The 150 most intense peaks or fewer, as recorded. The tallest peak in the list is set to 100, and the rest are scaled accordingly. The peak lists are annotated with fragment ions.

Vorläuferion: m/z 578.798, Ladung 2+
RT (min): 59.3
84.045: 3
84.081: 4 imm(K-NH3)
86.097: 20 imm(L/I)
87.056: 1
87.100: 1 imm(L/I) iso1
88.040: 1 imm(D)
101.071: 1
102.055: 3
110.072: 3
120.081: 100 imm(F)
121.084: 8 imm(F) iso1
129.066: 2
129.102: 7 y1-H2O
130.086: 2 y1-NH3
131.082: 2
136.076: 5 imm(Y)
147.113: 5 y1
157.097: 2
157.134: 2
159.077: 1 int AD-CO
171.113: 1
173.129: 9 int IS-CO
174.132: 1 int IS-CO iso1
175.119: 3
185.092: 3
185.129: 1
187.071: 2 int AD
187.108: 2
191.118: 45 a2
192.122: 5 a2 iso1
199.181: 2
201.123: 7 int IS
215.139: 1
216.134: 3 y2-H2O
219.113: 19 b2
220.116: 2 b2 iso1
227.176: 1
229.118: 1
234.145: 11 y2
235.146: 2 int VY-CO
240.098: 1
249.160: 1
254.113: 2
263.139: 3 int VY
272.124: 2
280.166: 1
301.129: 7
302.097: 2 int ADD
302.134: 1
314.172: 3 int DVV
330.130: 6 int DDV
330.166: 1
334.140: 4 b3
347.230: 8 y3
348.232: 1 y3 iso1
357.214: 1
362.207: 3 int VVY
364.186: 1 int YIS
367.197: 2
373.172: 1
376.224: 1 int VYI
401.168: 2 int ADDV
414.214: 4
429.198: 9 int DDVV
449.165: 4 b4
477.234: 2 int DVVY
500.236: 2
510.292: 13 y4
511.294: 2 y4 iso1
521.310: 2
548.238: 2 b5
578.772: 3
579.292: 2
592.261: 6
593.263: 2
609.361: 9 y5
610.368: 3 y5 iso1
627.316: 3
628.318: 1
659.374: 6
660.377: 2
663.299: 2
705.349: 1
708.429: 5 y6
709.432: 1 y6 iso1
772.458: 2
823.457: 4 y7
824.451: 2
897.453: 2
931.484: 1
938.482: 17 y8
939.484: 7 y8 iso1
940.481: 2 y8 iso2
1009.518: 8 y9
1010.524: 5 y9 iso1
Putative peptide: FADDVVYISK
P(correct): 0.99
Modified residues: none | Formula: C54H81N11O17 | Protein's organism: Giardia intestinalis | Precursor neutral mass: 1155.581 Da

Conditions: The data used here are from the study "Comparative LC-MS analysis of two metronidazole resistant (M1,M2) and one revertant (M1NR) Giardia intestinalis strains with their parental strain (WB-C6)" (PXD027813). The sample was taken from Giardia lamblia ATCC 50803. The sample: material: trophozoite cells; medium: TYI-S-33; strain: WB-C6; genotype: parental, metronidazole sensitive. Proteolysis was carried out with trypsin. The fragmentation method was HCD, and the measurements were made on Q Exactive Plus.